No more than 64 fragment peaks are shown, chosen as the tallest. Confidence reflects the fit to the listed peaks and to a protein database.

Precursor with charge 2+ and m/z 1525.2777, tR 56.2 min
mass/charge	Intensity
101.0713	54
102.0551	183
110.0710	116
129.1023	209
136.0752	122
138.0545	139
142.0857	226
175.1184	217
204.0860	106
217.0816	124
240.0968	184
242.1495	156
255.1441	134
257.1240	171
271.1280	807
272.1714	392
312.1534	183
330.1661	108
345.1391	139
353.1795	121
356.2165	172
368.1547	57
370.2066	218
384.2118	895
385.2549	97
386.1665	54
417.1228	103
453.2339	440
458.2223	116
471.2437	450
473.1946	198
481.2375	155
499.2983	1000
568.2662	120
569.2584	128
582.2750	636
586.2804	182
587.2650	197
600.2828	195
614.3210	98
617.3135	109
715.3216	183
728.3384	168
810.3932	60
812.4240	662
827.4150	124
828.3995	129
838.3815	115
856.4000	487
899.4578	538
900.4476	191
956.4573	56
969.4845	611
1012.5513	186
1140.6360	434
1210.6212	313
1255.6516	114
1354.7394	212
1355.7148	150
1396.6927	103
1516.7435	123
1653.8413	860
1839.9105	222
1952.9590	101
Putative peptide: [Acetyl]-VELSEQQLQLWPSDVDKLSPTDNLPR - 99%
Modifications: acetylation on the N-terminus | Precursor mass error: +0.1 ppm | Matched intensity: 82% | Bond coverage: 21 of 25 | Residues the ladder does not order: Q9-L10, P12-D14, P20-T21
Ions assigned: 499.2983 = y4, 384.2118 = b3, 1653.8413 = y15, 271.1280 = b2, 812.4240 = y7, 582.2750 = b5-H2O, 969.4845 = b8, 899.4578 = y8, 856.4000 = b7, 471.2437 = b4, 453.2339 = b4-H2O, 1140.6360 = y10, 272.1714 = y2, 1210.6212 = b10, 142.0857 = b1, 1839.9105 = y16, 370.2066 = int(QQL), 175.1184 = y1, 1354.7394 = y12, 473.1946 = int(SEQQ), 600.2828 = b5, 1012.5513 = y9, 102.0551 = immonium E, 312.1534 = int(ELS-H2O), 356.2165 = a3, 257.1240 = int(QQ), 728.3384 = b6, 242.1495 = int(QL), 345.1391 = int(SEQ), 255.1441 = y2-NH3, 217.0816 = int(SE), 827.4150 = y15^2, 1516.7435 = precursor-NH3^2, 458.2223 = int(LSEQ), 838.3815 = b7-H2O, 1255.6516 = y11, 330.1661 = int(ELS), 1396.6927 = b11, 614.3210 = y5, 385.2549 = y3, 368.1547 = int(EQQ-H2O), 101.0713 = immonium Q, 386.1665 = int(EQQ)

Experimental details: The specimen is from Homo sapiens. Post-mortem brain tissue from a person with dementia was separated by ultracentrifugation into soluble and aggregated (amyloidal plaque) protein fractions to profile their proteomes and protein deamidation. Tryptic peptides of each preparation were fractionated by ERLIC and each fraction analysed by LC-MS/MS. Sample conditions: run type: fraction series; material: post-mortem brain tissue; clinical group: dementia; fraction: ERLIC fraction 11. enzyme=trypsin. Ion dissociation was performed by HCD.